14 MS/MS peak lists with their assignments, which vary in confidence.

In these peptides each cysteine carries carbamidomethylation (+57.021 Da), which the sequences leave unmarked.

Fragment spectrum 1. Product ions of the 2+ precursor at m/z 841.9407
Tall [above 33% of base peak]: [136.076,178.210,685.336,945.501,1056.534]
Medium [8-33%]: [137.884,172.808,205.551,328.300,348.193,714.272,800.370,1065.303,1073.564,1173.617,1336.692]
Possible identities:
1. LAYYVQTQLEQAQK (0.60)
2. none of these (0.40)
Assignments:
* 136.076 = immonium Y
* 348.193 = b_3
* 945.501 = y_8
* 1056.534 = y_9-17
* 1073.564 = y_9

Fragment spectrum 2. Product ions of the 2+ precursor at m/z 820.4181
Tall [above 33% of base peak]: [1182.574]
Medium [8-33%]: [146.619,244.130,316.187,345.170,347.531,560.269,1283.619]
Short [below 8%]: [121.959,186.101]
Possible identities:
1. AATITPLSHSTPSNDK (0.90)
Cleavages seen: 4 of 15
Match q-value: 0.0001
Assignments:
* 244.130 = b_3
* 316.187 = int. TIT
* 560.269 = y_5
* 1182.574 = y_11
* 1283.619 = y_12

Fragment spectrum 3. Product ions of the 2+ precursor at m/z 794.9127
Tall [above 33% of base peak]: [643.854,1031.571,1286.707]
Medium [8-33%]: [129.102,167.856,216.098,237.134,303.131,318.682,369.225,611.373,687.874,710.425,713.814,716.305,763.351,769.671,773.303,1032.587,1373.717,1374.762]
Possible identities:
1. SQSPSAPSHVGGKPPR (0.90)
Cleavages seen: 6 of 15
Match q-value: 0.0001
Assignments:
* 216.098 = b_2
* 237.134 = int. HV
* 303.131 = b_3
* 369.225 = y_3
* 611.373 = y_6
* 643.854 = y_13(2+)
* 710.425 = y_7
* 1031.571 = y_10
* 1286.707 = y_13
* 1373.717 = y_14

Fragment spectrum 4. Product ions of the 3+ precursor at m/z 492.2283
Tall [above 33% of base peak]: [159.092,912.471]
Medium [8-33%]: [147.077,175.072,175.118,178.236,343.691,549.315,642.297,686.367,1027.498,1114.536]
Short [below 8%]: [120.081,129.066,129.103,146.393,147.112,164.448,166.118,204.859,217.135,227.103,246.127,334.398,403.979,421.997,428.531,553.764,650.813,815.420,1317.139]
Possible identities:
1. SSWSDPEHFVQR (0.99)
Cleavages seen: 8 of 11
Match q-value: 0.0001
Assignments:
* 120.081 = immonium F
* 147.077 = a_2
* 159.092 = immonium W
* 175.072 = b_2
* 175.118 = y_1
* 227.103 = int. PE
* 343.691 = y_5(2+)
* 549.315 = y_4
* 642.297 = y_10-17(2+)
* 650.813 = y_10(2+)
* 686.367 = y_5
* 815.420 = y_6
* 912.471 = y_7
* 1027.498 = y_8
* 1114.536 = y_9

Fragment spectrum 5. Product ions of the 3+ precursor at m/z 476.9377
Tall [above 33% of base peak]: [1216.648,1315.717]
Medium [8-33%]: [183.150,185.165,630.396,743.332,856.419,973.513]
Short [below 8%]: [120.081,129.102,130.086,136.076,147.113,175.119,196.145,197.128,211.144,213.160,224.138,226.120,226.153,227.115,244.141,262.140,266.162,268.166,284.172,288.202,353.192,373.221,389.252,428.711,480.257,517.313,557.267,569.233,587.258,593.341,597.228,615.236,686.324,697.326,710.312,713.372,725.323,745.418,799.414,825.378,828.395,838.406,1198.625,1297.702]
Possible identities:
1. IVSRPMDLQTIR (0.99)
Cleavages seen: 9 of 11
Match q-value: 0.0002
Assignments:
* 175.119 = y_1
* 185.165 = a_2
* 213.160 = b_2
* 244.141 = int. SR
* 288.202 = y_2
* 373.221 = y_6(2+)
* 389.252 = y_3
* 517.313 = y_4
* 630.396 = y_5
* 686.324 = int. PMDLQT
* 745.418 = y_6
* 799.414 = b_7
* 973.513 = y_8
* 1198.625 = y_10-18
* 1216.648 = y_10
* 1297.702 = y_11-18
* 1315.717 = y_11

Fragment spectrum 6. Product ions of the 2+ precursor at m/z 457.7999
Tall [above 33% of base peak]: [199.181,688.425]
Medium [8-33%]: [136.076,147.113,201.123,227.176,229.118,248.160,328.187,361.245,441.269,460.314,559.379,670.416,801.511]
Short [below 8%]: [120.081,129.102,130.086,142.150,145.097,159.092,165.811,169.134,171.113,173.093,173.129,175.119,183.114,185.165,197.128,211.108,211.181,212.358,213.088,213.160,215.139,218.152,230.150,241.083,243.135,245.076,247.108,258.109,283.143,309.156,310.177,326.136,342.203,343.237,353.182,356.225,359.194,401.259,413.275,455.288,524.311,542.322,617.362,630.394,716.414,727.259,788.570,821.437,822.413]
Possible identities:
1. LIEVVLTK (0.99)
Cleavages seen: 7 of 7
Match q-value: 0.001
Assignments:
* 129.102 = y_1-18
* 130.086 = y_1-17
* 147.113 = y_1
* 185.165 = int. VL-28
* 197.128 = int. LT-18
* 199.181 = a_2
* 201.123 = int. EV-28
* 211.108 = int. EV-18
* 213.160 = int. VL
* 215.139 = int. LT
* 227.176 = b_2
* 229.118 = int. EV
* 230.150 = y_2-18
* 243.135 = int. IE
* 248.160 = y_2
* 310.177 = int. EVV-18
* 328.187 = int. EVV
* 342.203 = int. IEV
* 343.237 = y_3-18
* 361.245 = y_3
* 401.259 = y_7(2+)
* 413.275 = int. VVLT
* 441.269 = int. IEVV
* 455.288 = b_4
* 460.314 = y_4
* 559.379 = y_5
* 670.416 = y_6-18
* 688.425 = y_6
* 801.511 = y_7

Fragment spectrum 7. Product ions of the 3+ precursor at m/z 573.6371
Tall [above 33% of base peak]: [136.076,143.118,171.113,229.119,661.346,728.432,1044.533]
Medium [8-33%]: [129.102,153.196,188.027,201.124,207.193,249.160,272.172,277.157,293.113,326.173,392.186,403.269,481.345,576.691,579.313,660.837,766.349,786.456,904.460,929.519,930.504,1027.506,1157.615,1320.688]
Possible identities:
1. VAVEYLDSNPEVQKK (0.99)
Cleavages seen: 7 of 14
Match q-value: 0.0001
Assignments:
* 129.102 = y_1-18
* 136.076 = immonium Y
* 143.118 = a_2
* 171.113 = b_2
* 201.124 = int. VE-28
* 229.119 = int. VE
* 249.160 = int. YL-28
* 277.157 = int. YL
* 293.113 = int. EY
* 326.173 = int. PEV
* 392.186 = int. VEY
* 403.269 = y_3
* 579.313 = y_10(2+)
* 660.837 = y_11(2+)
* 728.432 = y_6
* 929.519 = y_8
* 1027.506 = y_9-17
* 1044.533 = y_9
* 1157.615 = y_10
* 1320.688 = y_11

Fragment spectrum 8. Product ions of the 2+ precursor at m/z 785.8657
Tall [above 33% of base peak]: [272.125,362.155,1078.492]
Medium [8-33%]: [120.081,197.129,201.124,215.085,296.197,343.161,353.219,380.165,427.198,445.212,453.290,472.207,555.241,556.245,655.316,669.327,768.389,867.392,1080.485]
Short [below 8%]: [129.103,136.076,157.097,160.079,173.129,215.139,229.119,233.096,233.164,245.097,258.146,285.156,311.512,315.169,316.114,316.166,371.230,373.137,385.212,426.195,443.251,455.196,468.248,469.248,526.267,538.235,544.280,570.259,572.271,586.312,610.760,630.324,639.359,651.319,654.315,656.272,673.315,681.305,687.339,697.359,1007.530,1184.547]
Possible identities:
1. MTFIPNWEEFEK (0.90)
Cleavages seen: 5 of 11
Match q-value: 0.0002
Assignments:
* 120.081 = immonium F
* 129.103 = y_1-18
* 215.085 = b_2-18
* 233.096 = b_2
* 258.146 = y_2-18
* 362.155 = b_3-18
* 380.165 = b_3
* 656.272 = int. PNWEE
* 681.305 = y_5
* 867.392 = y_6
* 1078.492 = y_8

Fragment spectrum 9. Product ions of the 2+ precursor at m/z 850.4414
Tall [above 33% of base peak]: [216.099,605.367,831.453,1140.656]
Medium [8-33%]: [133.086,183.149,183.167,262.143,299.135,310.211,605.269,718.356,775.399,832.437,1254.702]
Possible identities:
1. TNTENPLVLIDEVDK (0.99)
Cleavages seen: 7 of 14
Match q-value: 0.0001
Assignments:
* 216.099 = b_2
* 262.143 = y_2
* 299.135 = b_3-18
* 605.269 = y_5
* 718.356 = y_6
* 831.453 = y_7
* 1140.656 = y_10
* 1254.702 = y_11

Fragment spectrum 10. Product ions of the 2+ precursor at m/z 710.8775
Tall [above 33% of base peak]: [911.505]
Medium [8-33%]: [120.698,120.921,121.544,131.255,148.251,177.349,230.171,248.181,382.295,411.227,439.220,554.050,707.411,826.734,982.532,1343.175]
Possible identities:
1. (-17.03)-QDVLAGFTQFLAK (0.90)
Cleavages seen: 3 of 12
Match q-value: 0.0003
Assignments:
* 411.227 = a_4
* 439.220 = b_4
* 707.411 = y_6
* 911.505 = y_8
* 982.532 = y_9

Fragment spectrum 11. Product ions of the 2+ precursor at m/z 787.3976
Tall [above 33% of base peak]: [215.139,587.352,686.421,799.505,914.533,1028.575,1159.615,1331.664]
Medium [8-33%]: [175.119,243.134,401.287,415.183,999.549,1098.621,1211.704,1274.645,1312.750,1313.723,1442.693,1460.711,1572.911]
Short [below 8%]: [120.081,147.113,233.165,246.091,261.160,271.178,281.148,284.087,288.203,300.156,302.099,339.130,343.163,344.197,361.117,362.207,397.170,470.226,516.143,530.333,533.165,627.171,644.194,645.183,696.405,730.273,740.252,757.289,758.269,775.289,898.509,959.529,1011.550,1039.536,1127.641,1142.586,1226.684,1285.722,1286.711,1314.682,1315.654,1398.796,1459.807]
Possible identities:
1. LEGDMNDLVGEILR (0.99)
Cleavages seen: 13 of 13
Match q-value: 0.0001
Assignments:
* 175.119 = y_1
* 215.139 = a_2
* 243.134 = b_2
* 246.091 = int. MN
* 271.178 = y_2-17
* 284.087 = int. EGD-18
* 288.203 = y_2
* 300.156 = b_3
* 302.099 = int. EGD
* 343.163 = int. NDL
* 361.117 = int. DMN
* 397.170 = b_4-18
* 401.287 = y_3
* 415.183 = b_4
* 530.333 = y_4
* 587.352 = y_5
* 686.421 = y_6
* 757.289 = b_7-18
* 758.269 = b_7-17
* 775.289 = b_7
* 799.505 = y_7
* 914.533 = y_8
* 1011.550 = y_9-17
* 1028.575 = y_9
* 1142.586 = y_10-17
* 1159.615 = y_10
* 1274.645 = y_11
* 1331.664 = y_12
* 1442.693 = y_13-18
* 1460.711 = y_13

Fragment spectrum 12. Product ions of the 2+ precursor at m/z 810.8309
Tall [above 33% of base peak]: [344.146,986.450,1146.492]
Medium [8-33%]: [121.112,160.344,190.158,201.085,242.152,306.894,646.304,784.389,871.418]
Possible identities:
1. LDDMCDSSTSFSQK (0.90)
Cleavages seen: 5 of 13
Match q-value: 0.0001
Assignments:
* 344.146 = b_3
* 784.389 = y_7
* 871.418 = y_8
* 986.450 = y_9
* 1146.492 = y_10

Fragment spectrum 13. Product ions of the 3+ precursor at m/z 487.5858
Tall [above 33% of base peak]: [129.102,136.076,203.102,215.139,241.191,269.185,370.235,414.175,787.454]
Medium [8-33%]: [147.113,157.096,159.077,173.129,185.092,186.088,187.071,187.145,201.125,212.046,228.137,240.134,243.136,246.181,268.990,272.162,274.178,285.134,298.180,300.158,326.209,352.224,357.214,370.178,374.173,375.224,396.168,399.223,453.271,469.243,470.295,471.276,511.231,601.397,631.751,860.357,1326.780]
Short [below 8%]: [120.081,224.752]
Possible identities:
1. HFEPYGEILEVK (0.99)
Cleavages seen: 8 of 11
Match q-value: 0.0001
Assignments:
* 120.081 = immonium F
* 129.102 = y_1-18
* 136.076 = immonium Y
* 147.113 = y_1
* 246.181 = y_2
* 285.134 = b_2
* 300.158 = int. GEI
* 357.214 = y_3-18
* 374.173 = int. FEP
* 375.224 = y_3
* 396.168 = b_3-18
* 414.175 = b_3
* 470.295 = y_4-18
* 471.276 = y_4-17
* 511.231 = b_4
* 601.397 = y_5
* 787.454 = y_7
* 860.357 = b_7

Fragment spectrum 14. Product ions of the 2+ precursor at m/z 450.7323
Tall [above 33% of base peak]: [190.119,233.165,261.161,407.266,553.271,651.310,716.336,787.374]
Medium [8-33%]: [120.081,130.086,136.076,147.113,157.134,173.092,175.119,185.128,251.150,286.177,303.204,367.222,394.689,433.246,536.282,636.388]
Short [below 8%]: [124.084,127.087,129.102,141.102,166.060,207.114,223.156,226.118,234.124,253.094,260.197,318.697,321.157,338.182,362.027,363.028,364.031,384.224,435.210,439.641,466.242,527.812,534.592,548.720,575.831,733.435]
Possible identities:
1. LAYSQYR (0.99)
Cleavages seen: 6 of 6
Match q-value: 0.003
Assignments:
* 136.076 = immonium Y
* 157.134 = a_2
* 175.119 = y_1
* 185.128 = b_2
* 321.157 = y_2-17
* 338.182 = y_2
* 466.242 = y_3
* 553.271 = y_4
* 716.336 = y_5
* 787.374 = y_6

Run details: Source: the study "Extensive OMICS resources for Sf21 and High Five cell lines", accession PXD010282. Species in the dataset: Spodoptera frugiperda and Trichoplusia ni. Protein digestion was performed with trypsin. Multiply charged fragments may be listed at their singly charged m/z, since the data were charge-deconvoluted.